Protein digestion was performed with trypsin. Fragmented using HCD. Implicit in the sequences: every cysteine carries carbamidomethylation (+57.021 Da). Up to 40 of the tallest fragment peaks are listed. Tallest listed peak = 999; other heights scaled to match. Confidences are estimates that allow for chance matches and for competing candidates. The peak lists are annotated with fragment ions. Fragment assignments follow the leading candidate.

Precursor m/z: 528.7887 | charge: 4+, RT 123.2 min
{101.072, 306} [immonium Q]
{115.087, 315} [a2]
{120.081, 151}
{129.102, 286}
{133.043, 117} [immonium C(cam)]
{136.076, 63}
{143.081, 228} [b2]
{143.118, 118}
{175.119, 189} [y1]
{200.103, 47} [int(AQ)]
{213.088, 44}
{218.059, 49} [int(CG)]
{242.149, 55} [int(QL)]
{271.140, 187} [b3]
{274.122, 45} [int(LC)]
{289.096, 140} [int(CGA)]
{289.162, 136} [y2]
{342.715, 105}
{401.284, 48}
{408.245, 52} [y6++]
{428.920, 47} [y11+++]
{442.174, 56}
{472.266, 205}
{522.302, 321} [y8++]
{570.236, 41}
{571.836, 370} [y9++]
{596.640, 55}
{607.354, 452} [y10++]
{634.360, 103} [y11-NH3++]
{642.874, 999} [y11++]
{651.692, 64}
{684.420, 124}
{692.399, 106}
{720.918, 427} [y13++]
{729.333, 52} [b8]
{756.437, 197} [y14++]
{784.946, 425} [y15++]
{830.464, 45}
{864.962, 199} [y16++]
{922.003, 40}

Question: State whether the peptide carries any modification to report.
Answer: No reportable modification.

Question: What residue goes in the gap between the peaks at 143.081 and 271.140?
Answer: It works out to 128.059, which fits glutamine (Q) (residue mass 128.059).

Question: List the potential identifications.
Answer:
- AAQLCGAGVAAVVEKIRENR | firm, 99%